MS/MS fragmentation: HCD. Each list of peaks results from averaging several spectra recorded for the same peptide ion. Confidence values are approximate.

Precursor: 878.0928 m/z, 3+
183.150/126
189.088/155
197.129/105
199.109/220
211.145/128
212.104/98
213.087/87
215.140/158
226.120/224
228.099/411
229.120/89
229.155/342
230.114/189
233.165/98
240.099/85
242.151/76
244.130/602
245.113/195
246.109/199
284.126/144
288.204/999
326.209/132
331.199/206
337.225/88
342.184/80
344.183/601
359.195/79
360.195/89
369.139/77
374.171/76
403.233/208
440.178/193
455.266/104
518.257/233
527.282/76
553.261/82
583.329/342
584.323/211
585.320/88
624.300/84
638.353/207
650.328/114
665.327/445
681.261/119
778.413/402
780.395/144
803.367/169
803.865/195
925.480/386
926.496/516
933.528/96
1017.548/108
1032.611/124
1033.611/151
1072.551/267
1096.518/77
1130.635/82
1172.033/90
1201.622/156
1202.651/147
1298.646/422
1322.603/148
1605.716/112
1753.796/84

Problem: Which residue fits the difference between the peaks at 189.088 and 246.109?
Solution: Gap of 57.021 observed, consistent with residue mass 57.021 for glycine (G).

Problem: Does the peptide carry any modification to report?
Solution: Yes. Modification(s): methylthio (MMTS) blocking on D6.

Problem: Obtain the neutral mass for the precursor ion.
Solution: It is 2631.257 Da, since (m/z − 1.00728) × 3 gives that value.

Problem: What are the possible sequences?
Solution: STGIAD[Methylthio]TVLFGPEPEFFLFDDIR, probability 99%

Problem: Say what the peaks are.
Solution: 189.088 -> b2, 228.099 -> b3-18, 242.151 -> internal GIA, 246.109 -> b3, 284.126 -> internal GPE, 288.204 -> y2, 331.199 -> a4, 359.195 -> b4, 374.171 -> internal PEF, 403.233 -> y3, 518.257 -> y4, 665.327 -> y5, 778.413 -> y6, 925.480 -> y7, 1072.551 -> y8, 1298.646 -> y10

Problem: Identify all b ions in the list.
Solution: b2, b3 and b4.